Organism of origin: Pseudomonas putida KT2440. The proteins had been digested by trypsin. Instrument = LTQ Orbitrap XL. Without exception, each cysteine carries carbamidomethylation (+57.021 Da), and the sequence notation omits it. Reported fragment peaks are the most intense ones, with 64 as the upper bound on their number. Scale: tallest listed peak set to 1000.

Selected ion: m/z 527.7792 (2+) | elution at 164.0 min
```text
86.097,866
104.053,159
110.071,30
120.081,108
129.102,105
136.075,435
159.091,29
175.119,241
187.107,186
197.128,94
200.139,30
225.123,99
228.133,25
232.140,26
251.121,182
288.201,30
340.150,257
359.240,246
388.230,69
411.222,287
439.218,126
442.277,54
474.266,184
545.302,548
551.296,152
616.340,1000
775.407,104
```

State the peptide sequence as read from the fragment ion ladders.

The neutral mass is 1053.544 Da for the 2+ precursor at m/z 527.7792.

y series from the C-terminal end, starting value H2O + H+ (19.018):
y1 175.119: +156.101 = R
y2 288.201: +113.082 = L/I
y3 359.240: +71.039 = A
y4 474.266: +115.026 = D
y5 545.302: +71.036 = A
y6 616.340: +71.038 = A
End of the y ladder to MH+: 438.21 = an unread stretch

In the b series, reading runs from the N-terminus and begins at a proton (1.007):
b? 225.123: +224.116 = an unread stretch
b? 340.150: +115.027 = D
b? 439.218: +99.068 = V

Combined: [224.116 Da]DVAADALR. These steps give only the mass of each gap. Mass does not tell L from I, so L stands for either.

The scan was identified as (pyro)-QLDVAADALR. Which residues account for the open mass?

224.116 Da is (pyro)-QL, whose residues add up to 224.116.
Calculated mass 1053.545 Da; observed 1053.544 Da.

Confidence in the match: 99%
Fragment matches: 86.097 [Imm-L/I], 175.119 [y1], 197.128 [a2], 225.123 [b2], 288.201 [y2], 340.150 [b3], 359.240 [y3], 411.222 [a4], 439.218 [b4], 474.266 [y4], 545.302 [y5], 616.340 [y6]